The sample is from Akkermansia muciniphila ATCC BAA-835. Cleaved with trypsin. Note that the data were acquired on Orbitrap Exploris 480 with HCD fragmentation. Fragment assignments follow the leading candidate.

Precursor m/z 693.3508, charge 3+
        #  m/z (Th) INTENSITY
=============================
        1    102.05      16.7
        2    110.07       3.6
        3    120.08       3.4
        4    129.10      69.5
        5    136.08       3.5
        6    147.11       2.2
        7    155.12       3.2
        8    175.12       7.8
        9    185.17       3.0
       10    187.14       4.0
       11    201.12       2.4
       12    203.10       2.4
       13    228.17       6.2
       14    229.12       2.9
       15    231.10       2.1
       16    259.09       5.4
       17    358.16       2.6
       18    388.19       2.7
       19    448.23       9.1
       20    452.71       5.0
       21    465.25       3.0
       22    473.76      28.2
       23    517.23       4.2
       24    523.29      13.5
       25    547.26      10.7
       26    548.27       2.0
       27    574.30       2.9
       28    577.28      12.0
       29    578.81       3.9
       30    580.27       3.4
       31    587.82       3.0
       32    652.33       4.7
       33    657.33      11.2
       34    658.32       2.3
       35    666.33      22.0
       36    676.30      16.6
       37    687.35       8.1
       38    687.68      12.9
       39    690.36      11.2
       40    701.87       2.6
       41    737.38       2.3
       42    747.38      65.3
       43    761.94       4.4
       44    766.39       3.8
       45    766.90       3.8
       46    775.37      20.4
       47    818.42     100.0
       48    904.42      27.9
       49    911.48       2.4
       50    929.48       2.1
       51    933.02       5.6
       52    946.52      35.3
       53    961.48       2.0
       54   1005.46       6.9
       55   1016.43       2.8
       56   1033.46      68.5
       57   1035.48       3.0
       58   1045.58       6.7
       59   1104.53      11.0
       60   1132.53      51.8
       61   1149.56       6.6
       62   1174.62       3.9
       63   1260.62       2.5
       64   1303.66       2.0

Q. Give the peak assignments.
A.
  175.12 y_1
  448.23 y_4
  577.28 y_5
  690.36 y_6
  747.38 y_7
  818.42 y_8
  946.52 y_9
  473.76 y_9²⁺
  1045.58 y_10
  523.29 y_10²⁺
  1174.62 y_11
  587.82 y_11²⁺
  1303.66 y_12
  652.33 y_12²⁺
  701.87 y_13²⁺
  766.39 y_14²⁺
  547.26 b_4
  676.30 b_5
  775.37 b_6
  388.19 b_6²⁺
  904.42 b_7
  452.71 b_7²⁺
  1033.46 b_8
  517.23 b_8²⁺
  1132.53 b_9
  1260.62 b_10
  666.33 b_11²⁺
  929.48 y_9-NH3
  465.25 y_9-NH3²⁺
  578.81 y_11-H2O²⁺
  1016.43 b_8-NH3
  657.33 b_11-H2O²⁺
  1005.46 a_8
  1104.53 a_9
  687.35 precursor-H2O³⁺
  687.68 precursor-NH3³⁺
  201.12 int EV-CO
  228.17 int VK
  229.12 int EV
  231.10 int EE-CO
  259.09 int EE
  358.16 int EVE
  102.05 imm(E)
  120.08 imm(F)

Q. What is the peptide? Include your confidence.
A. RFQDEVEEVKAGLECGIR, probability 99%

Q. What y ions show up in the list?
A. y1, y4, y5, y6, y7, y8, y9, y10, y11, y12, y13 and y14.

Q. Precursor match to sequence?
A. Against the calculated m/z of 693.3494, the error is +2.1 ppm.

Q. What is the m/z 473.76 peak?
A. The peak at m/z 473.76 belongs to y_9²⁺, i.e. the last 9 residues (KAGLECGIR), charge 2+.